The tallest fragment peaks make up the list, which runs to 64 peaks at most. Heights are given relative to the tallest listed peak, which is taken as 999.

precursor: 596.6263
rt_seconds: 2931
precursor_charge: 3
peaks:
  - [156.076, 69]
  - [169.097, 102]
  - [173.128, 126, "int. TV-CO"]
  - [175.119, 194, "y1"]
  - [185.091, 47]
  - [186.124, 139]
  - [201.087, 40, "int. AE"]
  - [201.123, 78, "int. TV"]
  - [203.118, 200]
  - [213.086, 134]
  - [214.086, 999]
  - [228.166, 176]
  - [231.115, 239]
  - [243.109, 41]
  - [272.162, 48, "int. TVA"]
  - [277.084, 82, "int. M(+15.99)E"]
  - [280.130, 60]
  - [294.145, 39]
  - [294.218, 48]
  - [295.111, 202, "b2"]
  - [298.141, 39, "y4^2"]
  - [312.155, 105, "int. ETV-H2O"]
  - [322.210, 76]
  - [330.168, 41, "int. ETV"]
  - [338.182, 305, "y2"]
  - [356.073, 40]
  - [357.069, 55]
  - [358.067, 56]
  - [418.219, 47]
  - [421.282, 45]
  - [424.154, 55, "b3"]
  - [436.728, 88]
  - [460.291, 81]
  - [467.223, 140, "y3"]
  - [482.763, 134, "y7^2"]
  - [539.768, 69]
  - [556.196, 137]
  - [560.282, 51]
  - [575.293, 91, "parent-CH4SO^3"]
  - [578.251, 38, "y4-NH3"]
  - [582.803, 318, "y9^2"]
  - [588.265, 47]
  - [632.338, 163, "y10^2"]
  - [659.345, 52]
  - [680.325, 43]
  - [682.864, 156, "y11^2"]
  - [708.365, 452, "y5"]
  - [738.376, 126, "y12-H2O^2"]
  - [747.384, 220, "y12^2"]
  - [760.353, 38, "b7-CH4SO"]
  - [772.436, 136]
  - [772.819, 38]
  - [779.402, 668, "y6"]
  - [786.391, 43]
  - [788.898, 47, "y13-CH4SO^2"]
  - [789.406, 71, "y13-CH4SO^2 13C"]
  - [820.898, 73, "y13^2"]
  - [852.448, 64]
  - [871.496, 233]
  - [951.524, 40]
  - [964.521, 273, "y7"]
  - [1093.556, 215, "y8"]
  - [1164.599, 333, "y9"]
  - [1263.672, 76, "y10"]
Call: FM(+15.99)ETVAEK(+57.02)ALQEYR
Assignment confidence: 90%
Mods: oxidation on M2 and carbamidomethylation on K8
Chemical formula: C78H122N20O26S
Explained intensity: 57%
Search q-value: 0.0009
Taxon: Homo sapiens
Precursor neutral mass: 1786.857 Da

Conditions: Sample origin: Homo sapiens. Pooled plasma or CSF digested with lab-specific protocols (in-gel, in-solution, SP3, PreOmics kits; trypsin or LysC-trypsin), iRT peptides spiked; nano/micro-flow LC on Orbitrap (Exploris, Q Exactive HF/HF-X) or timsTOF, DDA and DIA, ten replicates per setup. Protein digestion was performed with trypsin. Fragmentation type: HCD.